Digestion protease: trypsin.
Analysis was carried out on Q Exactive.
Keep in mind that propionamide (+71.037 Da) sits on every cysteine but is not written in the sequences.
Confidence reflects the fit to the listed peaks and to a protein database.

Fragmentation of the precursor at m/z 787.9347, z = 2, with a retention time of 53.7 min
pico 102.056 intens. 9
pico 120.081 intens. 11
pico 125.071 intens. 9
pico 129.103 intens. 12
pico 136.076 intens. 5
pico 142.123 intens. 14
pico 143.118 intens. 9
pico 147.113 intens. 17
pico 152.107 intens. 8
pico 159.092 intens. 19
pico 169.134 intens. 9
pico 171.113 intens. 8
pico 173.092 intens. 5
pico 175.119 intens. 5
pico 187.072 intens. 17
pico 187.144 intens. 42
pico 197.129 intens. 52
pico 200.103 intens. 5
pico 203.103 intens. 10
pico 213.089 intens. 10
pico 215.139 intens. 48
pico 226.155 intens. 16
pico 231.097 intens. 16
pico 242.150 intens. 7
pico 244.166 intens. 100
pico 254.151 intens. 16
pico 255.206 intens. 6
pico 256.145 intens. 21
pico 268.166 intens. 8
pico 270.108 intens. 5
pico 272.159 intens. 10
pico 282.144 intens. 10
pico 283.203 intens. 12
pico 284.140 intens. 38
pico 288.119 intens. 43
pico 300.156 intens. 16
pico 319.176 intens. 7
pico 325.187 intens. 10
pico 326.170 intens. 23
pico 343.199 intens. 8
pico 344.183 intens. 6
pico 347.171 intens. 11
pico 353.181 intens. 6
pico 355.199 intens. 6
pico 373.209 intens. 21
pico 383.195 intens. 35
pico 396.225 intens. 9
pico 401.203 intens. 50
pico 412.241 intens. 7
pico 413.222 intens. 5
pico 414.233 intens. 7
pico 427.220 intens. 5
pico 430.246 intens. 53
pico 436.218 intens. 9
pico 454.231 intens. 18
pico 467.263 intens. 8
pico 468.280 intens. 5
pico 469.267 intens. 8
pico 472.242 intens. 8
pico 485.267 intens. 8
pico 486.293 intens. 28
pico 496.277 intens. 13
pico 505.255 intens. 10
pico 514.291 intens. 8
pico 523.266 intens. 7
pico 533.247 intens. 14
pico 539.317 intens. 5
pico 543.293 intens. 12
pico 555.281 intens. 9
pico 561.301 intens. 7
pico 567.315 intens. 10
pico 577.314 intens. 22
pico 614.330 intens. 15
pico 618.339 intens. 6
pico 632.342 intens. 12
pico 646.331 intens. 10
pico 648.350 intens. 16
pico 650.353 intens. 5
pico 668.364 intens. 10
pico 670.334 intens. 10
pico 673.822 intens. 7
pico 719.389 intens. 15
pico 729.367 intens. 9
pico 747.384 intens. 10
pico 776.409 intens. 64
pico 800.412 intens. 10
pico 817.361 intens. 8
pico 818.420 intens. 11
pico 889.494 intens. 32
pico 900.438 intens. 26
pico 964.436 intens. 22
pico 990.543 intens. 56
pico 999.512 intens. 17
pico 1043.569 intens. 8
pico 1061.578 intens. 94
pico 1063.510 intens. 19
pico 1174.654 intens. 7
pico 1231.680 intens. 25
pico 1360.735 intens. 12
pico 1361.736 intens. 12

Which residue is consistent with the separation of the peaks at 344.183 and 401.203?
Gap: 57.020 | Match: glycine (G) | Residue mass: 57.021

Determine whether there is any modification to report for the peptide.
Modifications to report: none.

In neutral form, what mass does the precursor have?
Neutral mass: 1573.855 Da; formula: (m/z − 1.00728) × 2.

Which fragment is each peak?
147.113 [y_1 +K], 244.166 [y_2 +P], 430.246 [y_3 +W], 577.314 [y_4 +F], 648.350 [y_5 +A], 719.389 [y_6 +A], 776.409 [y_7 +G], 889.494 [y_8 +L], 990.543 [y_9 +T], 1061.578 [y_10 +A], 1174.654 [y_11 +I], 1231.680 [y_12 +G], 1360.735 [y_13 +E], 215.139 [b_2 +LT], 344.183 [b_3 +E], 401.203 [b_4 +G], 514.291 [b_5 +I], 129.103 [y_1-H2O], 226.155 [y_2-H2O], 413.222 [y_3-NH3], 1043.569 [y_10-H2O], 197.129 [b_2-H2O], 326.170 [b_3-H2O], 383.195 [b_4-H2O], 496.277 [b_5-H2O], 567.315 [b_6-H2O], 668.364 [b_7-H2O], 187.144 [a_2], 373.209 [a_4], 486.293 [a_5], 143.118 [internal GI-CO], 171.113 [internal GI], 173.092 [internal AT], 187.072 [internal EG], 200.103 [internal GAA], 203.103 [internal TE-CO], 213.089 [internal TE-H2O], 231.097 [internal TE], 242.150 [internal GIA], 254.151 [internal TLG-H2O], 256.145 [internal WP-CO], 270.108 [internal TEG-H2O], 272.159 [internal TLG], 282.144 [internal EGI-H2O], 284.140 [internal WP], 288.119 [internal TEG], 300.156 [internal EGI], 343.199 [internal GIAT], 347.171 [internal GAAF], 102.056 [Imm-E], 120.081 [Imm-F], 159.092 [Imm-W], 1361.736 [y_13 13C]

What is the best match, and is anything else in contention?
* LTEGIATLGAAFWPK (high)